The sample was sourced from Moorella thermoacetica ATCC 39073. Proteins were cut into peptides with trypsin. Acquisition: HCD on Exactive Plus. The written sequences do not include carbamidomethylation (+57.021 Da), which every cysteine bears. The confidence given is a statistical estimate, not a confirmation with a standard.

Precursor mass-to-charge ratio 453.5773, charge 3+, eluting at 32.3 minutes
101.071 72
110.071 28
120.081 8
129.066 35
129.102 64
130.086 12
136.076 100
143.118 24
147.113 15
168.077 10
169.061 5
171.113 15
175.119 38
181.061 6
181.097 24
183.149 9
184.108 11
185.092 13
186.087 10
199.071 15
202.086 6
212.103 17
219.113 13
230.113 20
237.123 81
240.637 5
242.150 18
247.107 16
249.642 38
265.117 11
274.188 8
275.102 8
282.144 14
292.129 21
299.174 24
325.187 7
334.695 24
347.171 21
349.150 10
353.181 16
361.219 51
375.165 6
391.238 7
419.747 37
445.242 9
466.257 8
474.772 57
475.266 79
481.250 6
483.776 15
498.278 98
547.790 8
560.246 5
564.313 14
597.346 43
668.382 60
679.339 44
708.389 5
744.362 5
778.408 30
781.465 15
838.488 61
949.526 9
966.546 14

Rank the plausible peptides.
GATYQGLAVHSVR (high)

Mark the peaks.
101.071 -> a2, 110.071 -> imm H, 129.066 -> b2, 136.076 -> imm Y, 143.118 -> int(GL-CO), 171.113 -> int(GL), 175.119 -> y1, 186.087 -> int(QG), 212.103 -> b3-H2O, 230.113 -> b3, 237.123 -> int(TY-CO), 240.637 -> y4-H2O^2, 242.150 -> int(GLA), 247.107 -> int(TY-H2O), 249.642 -> y4^2, 265.117 -> int(TY), 274.188 -> y2, 292.129 -> int(YQ), 299.174 -> y5^2, 334.695 -> y6^2, 349.150 -> int(YQG), 361.219 -> y3, 375.165 -> b4-H2O, 391.238 -> y7^2, 419.747 -> y8^2, 474.772 -> y9-H2O^2, 475.266 -> y9-NH3^2, 481.250 -> y4-NH3, 483.776 -> y9^2, 498.278 -> y4, 560.246 -> b6-H2O, 597.346 -> y5, 668.382 -> y6, 744.362 -> b8-H2O, 781.465 -> y7, 838.488 -> y8, 949.526 -> y9-NH3, 966.546 -> y9

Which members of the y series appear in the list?
y1, y2, y3, y4, y5, y6, y7, y8 and y9.